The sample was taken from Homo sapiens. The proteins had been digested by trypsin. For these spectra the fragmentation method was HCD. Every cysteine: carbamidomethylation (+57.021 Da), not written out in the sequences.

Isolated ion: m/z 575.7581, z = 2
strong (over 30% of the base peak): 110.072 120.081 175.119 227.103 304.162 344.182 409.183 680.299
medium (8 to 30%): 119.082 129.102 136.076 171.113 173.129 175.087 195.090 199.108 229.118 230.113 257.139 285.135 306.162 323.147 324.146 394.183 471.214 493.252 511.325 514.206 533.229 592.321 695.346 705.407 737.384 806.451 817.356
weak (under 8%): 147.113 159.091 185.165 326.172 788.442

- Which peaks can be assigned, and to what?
  y1 +R: 175.12
y2 +E: 304.16
y5 +GGN[+0.9840]: 533.23
y6 +F: 680.30
y7 +H: 817.36
y7^2+: 409.18
b3 +FWH: 471.21
a2: 306.16
int(HF-CO): 257.14
int(HF): 285.14
int(WH): 324.15
imm. H: 110.07
imm. F: 120.08
imm. W: 159.09

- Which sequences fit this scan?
  #1 FWHFGGN[+0.9840]ER: 0.99